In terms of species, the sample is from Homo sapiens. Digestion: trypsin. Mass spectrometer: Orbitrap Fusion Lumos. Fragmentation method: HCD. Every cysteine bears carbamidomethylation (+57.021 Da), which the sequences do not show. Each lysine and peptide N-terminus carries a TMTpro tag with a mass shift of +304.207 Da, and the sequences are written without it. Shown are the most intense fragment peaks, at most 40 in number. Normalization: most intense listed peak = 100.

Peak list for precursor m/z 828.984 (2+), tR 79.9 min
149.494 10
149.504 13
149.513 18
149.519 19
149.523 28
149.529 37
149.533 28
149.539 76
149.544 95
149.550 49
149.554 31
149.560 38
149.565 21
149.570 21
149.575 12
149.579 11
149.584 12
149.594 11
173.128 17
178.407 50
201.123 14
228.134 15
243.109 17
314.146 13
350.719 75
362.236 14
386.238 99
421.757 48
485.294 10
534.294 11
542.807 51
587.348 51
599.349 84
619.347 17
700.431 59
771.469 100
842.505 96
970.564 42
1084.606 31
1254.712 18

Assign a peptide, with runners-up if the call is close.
{"GPQLAAQNLGISLA": "99%"}

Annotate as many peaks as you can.
* 314.146 = AQN internal
* 362.236 = b1
* 587.348 = b3
* 700.431 = b4
* 771.469 = b5
* 842.505 = b6
* 970.564 = b7
* 1084.606 = b8
* 1254.712 = b10

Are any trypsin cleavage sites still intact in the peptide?
Zero.